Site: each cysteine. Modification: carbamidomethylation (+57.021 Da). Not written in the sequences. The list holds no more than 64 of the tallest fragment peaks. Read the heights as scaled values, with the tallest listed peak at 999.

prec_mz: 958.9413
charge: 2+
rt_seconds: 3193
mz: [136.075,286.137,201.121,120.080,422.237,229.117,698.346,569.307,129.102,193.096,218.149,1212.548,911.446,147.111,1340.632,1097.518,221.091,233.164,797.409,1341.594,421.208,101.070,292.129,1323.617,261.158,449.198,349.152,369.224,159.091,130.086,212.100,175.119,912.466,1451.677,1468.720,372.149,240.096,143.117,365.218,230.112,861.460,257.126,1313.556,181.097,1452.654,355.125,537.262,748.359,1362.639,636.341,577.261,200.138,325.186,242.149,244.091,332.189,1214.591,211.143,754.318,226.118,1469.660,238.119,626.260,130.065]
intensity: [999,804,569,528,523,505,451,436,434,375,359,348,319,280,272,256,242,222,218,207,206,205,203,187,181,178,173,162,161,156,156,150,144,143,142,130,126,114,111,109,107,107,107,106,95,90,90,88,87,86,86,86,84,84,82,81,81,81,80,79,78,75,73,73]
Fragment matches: immonium Y at 136.075, b(3)+ at 286.137, a(2)+ at 201.121, immonium F at 120.080, y(4)+ at 422.237, b(2)+ at 229.117, y(6)+ at 698.346, y(5)+ at 569.307, y(1)-H2O+ at 129.102, internal-GY-CO at 193.096, y(2)+ at 218.149, y(10)+ at 1212.548, y(8)+ at 911.446, y(1)+ at 147.111, y(11)+ at 1340.632, y(9)+ at 1097.518, internal-GY at 221.091, y(7)+ at 797.409, a(4)+ at 421.208, immonium Q at 101.070, internal-YQ at 292.129, y(11)-NH3+ at 1323.617, b(4)+ at 449.198, internal-GYQ at 349.152, immonium W at 159.091, y(1)-NH3+ at 130.086, y(12)-NH3+ at 1451.677, internal-QQD at 372.149, y(3)+ at 365.218, b(5)+ at 577.261, y(2)-H2O+ at 200.138, internal-QD at 244.091
Interpretation: DLGYQQDWNVEFGFAK
Probability correct: 99%
Formula: C89H121N21O27 | Theoretical neutral mass: 1915.8741 Da | Precursor mass error: -3.1 ppm | Explained intensity: 74% | Backbone bonds with an ion: 14 of 15 | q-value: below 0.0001 | Observed mass: 1915.868 Da | Stretches of unproven order: D1-L2

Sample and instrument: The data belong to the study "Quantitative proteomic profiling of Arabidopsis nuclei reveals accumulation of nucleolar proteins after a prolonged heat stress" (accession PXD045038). The sample was prepared from Arabidopsis thaliana. The sample: strain: Col-0; material: seedling nuclei; time: 15-day-old seedlings; medium: MS medium with 1% sucrose; extract: nuclear protein extract. The peptides come from proteins digested with trypsin. Instrument used: Q Exactive Plus.